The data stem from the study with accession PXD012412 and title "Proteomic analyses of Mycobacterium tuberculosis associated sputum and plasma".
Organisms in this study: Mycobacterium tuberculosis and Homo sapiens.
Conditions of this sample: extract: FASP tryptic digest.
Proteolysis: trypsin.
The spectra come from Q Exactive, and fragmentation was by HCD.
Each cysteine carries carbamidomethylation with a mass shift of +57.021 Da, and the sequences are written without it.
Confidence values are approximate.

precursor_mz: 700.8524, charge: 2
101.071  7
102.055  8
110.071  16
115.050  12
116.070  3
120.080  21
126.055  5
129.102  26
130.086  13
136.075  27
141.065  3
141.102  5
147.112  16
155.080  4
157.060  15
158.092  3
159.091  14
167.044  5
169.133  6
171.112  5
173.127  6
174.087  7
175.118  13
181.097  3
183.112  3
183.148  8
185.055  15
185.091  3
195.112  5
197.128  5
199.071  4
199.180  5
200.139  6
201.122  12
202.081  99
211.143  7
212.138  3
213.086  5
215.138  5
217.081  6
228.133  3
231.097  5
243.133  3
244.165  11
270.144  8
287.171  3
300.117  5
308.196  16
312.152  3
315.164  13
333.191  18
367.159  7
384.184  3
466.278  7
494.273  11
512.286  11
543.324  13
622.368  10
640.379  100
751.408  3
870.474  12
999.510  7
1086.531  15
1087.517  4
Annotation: y1 +K at 147.112, y2 +W at 333.191, y4 +PL at 543.324, y5 +P at 640.379, y7 +TE at 870.474, y8 +E at 999.510, y9 +S at 1086.531, b2 +SN at 202.081, b3 +L at 315.164, y1-H2O at 129.102, y1-NH3 at 130.086, y6-H2O at 751.408, b2-NH3 at 185.055, b4-H2O at 384.184, a2 at 174.087, a3 at 287.171, internal LS-CO at 173.127, internal LS-H2O at 183.112, internal PL-CO at 183.148, internal PP at 195.112, internal SE-H2O at 199.071, internal NL-CO at 200.139, internal LS at 201.122, internal PL at 211.143, internal ET-H2O at 213.086, internal SE at 217.081, internal NL at 228.133, internal ET at 231.097, internal PPL at 308.196, internal PPLW at 494.273, imm. E at 102.055, imm. W at 159.091
Candidate peptides:
1. SNLSETEPPLWK - almost certain
Modifications: none
Calculated mass: 1399.6983 Da
Error: -5.8 ppm
Share of listed intensity explained: 66%
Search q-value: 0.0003
Organism: Homo sapiens
Order not fixed by the main ion series: S1-N2, T6-E7, P9-L10